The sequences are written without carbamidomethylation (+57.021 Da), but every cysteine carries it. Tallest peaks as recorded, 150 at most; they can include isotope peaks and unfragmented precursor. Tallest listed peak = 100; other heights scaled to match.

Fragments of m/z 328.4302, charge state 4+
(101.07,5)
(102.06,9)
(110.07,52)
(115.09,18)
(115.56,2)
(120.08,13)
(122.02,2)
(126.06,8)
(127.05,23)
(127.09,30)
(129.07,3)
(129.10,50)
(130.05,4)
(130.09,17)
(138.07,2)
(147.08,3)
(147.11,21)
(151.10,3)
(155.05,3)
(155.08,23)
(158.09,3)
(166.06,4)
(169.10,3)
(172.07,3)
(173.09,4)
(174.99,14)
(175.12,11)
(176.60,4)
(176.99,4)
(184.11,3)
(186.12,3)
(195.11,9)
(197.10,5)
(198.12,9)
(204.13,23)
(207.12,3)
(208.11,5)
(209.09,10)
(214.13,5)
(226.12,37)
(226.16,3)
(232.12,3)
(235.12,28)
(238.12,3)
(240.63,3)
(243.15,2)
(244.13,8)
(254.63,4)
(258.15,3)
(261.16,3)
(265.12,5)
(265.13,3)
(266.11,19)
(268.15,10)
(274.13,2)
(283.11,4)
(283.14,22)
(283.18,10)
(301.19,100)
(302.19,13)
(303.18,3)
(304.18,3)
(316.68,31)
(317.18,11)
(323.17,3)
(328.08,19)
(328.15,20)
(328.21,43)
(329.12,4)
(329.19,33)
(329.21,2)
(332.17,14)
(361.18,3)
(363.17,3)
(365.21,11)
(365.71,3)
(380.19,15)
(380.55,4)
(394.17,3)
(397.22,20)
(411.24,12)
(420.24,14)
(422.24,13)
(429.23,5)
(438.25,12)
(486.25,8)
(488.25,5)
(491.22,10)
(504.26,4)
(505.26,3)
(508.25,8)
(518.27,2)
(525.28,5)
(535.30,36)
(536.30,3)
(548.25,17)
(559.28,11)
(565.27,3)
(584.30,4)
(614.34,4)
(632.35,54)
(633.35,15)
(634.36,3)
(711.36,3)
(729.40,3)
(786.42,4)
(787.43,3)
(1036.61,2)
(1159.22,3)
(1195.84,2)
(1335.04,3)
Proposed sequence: GNKPQGPPPHPGK [0.99]
PTMs: none; Formula: C58H91N19O16; Monoisotopic mass: 1309.6891 Da; Intensity explained: 64%; Source protein: Basic salivary proline-rich protein 3 (PRB3, Q04118); Residues: 275-287; Protein's organism: Homo sapiens
Assignments: 147.11 y1 +K | 204.13 y2 +G | 301.19 y3 +P | 151.10 y3 2+ | 438.25 y4 +H | 535.30 y5 +P | 268.15 y5 2+ | 632.35 y6 +P | 316.68 y6 2+ | 729.40 y7 +P | 365.21 y7 2+ | 786.42 y8 +G | 380.55 y11 3+ +KPQ | 172.07 b2 +GN | 397.22 b4 +KP | 525.28 b5 +Q | 129.10 y1-H2O | 130.09 y1-NH3 | 186.12 y2-H2O | 283.18 y3-H2O | 420.24 y4-H2O | 155.05 b2-NH3 | 283.14 b3-NH3 | 380.19 b4-NH3 | 508.25 b5-NH3 | 254.63 b5-NH3 2+ | 565.27 b6-NH3 | 127.09 int GP-CO | 155.08 int GP | 195.11 int PP | 198.12 int PQ-CO | 207.12 int PH-CO | 226.12 int PQ | 226.16 int KP | 235.12 int PH | 243.15 int NK | 332.17 int PPH | 411.24 int KPQG | 429.23 int PPPH | 486.25 int PPHPG | 101.07 imm(Q) | 110.07 imm(H) | 302.19 y3 13C | 317.18 y6 2+ 13C | 365.71 y7 2+ 13C | 536.30 y5 13C | 633.35 y6 13C | 634.36 y6 13C2 | 787.43 y8 13C

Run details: This sample is of Homo sapiens origin. Experimental condition: material: stimulated saliva; extract: LysC and trypsin digest; method: nano-LC C18 reversed phase, Q Exactive HF, top12 DDA HCD. Fragment ions were generated by HCD.